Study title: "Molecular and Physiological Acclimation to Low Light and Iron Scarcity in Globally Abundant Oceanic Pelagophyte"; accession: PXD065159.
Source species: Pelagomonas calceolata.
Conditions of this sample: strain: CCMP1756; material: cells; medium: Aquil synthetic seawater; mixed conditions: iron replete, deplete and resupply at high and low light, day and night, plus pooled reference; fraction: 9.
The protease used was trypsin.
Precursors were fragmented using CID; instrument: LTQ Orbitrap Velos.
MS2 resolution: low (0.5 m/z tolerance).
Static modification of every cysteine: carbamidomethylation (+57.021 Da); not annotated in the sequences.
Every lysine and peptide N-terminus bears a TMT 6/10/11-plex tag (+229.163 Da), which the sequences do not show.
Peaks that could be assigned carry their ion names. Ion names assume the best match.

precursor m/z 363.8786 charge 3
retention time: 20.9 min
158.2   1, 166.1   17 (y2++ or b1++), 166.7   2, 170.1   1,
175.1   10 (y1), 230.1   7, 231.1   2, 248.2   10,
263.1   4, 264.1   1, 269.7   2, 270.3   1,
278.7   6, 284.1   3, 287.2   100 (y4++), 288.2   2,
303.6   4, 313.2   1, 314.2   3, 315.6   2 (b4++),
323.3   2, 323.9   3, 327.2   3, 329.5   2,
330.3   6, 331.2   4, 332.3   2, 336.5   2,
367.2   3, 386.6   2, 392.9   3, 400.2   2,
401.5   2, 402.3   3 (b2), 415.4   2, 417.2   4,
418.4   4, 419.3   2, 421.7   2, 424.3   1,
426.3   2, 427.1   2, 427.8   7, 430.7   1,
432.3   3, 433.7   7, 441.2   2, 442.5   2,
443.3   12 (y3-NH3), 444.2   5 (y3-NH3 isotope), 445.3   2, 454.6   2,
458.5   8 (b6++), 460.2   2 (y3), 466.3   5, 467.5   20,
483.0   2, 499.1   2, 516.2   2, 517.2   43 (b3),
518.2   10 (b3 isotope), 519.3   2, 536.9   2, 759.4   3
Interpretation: TADIERR
Confidence: 0.98
Next best: nothing close
Modified residues: only the fixed ones
Chemical formula: C42[13C]4H81N14[15N]O15
Theoretical neutral mass: 1088.6141 Da
Precursor mass error: -0.1 ppm
Share of listed intensity explained: 56%
Bonds covered: 4 of 6
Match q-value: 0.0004
Protein: Cilia- and flagella-associated protein 91 (PCAL00307_LOCUS7245, A0A7S3ZS08)
Position in protein: 503-509
Protein's organism: Pelagomonas calceolata
Neutral mass: 1088.614 Da
Order not shown by the fragments: T1-A2, E5-R6